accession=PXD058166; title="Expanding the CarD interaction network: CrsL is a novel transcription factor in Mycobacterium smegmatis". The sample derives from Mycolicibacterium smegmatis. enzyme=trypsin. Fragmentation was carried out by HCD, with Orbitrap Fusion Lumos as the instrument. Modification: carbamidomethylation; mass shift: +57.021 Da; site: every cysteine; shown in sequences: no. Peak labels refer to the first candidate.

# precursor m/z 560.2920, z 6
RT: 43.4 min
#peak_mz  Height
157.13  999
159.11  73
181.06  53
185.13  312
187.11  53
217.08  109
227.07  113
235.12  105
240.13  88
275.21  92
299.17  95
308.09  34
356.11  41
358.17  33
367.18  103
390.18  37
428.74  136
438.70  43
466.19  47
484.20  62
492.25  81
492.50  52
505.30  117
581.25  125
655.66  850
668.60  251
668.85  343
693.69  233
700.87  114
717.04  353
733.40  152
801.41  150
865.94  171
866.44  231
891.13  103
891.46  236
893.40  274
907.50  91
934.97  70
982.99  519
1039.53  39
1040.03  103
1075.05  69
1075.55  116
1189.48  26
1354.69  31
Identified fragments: 157.13 -> a2, 185.13 -> b2, 217.08 -> internal DT, 235.12 -> internal PH, 275.21 -> y2, 299.17 -> internal NIA, 505.30 -> y4, 655.66 -> y16 3+, 717.04 -> y18 3+, 801.41 -> y13 2+, 865.94 -> y14 2+, 866.44 -> y14 2+ 13C, 891.13 -> y23 3+, 891.46 -> y23 3+ 13C, 982.99 -> y16 2+, 1039.53 -> y17 2+, 1075.05 -> y18 2+, 1075.55 -> y18 2+ 13C
Potential peptides:
1) AIEDEKPPTNIALPHEGLTYRFPFDTEKK (0.90)
Modifications: none; Monoisotopic mass: 3355.7089 Da; Matched intensity: 62%; Bond coverage: 9 of 28; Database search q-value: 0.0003; Species: Mycolicibacterium smegmatis; Observed mass: 3355.708 Da